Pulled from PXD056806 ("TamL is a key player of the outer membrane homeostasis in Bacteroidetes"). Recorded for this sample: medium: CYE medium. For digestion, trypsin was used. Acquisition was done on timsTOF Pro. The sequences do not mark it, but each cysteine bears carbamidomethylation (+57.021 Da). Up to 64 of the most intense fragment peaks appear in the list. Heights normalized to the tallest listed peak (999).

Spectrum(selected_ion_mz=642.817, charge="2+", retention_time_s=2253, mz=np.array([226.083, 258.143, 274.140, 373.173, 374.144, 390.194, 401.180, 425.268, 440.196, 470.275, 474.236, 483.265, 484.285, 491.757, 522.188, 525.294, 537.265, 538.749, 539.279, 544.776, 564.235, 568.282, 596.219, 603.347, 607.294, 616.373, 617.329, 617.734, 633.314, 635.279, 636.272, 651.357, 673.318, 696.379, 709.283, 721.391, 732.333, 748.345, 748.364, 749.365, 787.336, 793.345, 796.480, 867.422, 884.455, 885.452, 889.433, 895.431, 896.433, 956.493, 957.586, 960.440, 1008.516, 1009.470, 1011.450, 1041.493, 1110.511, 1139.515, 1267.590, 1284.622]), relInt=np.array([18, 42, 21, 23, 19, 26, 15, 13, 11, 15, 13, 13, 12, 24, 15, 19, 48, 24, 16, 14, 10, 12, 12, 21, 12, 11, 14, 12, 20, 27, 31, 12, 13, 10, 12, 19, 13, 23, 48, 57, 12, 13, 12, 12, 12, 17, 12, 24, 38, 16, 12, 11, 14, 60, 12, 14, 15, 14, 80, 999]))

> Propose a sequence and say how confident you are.
RDEYALFNEK, probability 0.99

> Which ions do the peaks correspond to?
* 258.143 = y2-H2O+
* 373.173 = y3-NH3+
* 390.194 = y3+
* 401.180 = b3+
* 537.265 = y4+
* 564.235 = b4+
* 633.314 = y5-NH3+
* 635.279 = b5+
* 721.391 = y6+
* 748.364 = b6+
* 867.422 = y7-NH3+
* 884.455 = y7+
* 895.431 = b7+
* 1009.470 = b8+
* 1110.511 = y9-H2O+
* 1284.622 = precursor+

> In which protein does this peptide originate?
ATP-binding protein (Fjoh_3012, A5FFI7), residues 749 to 758.